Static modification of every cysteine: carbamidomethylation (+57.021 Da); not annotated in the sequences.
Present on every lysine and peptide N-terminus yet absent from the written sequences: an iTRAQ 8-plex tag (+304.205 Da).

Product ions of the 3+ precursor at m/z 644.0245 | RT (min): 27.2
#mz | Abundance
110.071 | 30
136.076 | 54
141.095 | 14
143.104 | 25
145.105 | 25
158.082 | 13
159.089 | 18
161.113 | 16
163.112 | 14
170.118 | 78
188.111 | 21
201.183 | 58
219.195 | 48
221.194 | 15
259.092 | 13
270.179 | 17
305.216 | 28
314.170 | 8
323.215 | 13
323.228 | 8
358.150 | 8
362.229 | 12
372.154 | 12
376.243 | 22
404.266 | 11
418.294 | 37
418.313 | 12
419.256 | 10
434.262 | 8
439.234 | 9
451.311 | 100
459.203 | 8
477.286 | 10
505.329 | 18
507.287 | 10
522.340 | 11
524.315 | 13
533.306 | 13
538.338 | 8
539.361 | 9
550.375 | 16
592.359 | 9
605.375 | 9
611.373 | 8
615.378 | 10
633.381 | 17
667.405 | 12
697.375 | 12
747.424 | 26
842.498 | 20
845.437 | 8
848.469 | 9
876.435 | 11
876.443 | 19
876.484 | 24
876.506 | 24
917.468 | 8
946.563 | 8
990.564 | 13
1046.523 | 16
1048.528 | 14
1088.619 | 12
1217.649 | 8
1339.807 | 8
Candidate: LSQNEIVEYVK (99%)
Chemical formula: C73[13C]14H144N20[15N]2O26; Calculated mass: 1929.1033 Da; Error: -26.7 ppm; Bond coverage: 9 of 10; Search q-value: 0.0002; Protein match: Malic enzyme (DS421_19g644890, A0A6B9V685); Order not fixed by the main ion series: I6-V7
Fragment ions: 451.311 is y1 +K, 550.375 is y2 +V, 842.498 is y4 +EY, 592.359 is y7²⁺ +EIV, 418.294 is b1 +L, 505.329 is b2 +S, 633.381 is b3 +Q, 747.424 is b4 +N, 876.484 is b5 +E, 1088.619 is b7 +IV, 1217.649 is b8 +E, 615.378 is b3-H2O, 605.375 is a3, 848.469 is a5, 372.154 is internal QNE, 136.076 is immonium Y, 305.216 is tag ion

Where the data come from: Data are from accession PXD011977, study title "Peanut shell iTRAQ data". Sample: Arachis hypogaea. Experimental condition: run type: fraction series; material: shell; extract: high-pH reversed-phase peptide fraction; itraq channels: mixed treatment conditions. Digest: trypsin. Instrument | TripleTOF 5600.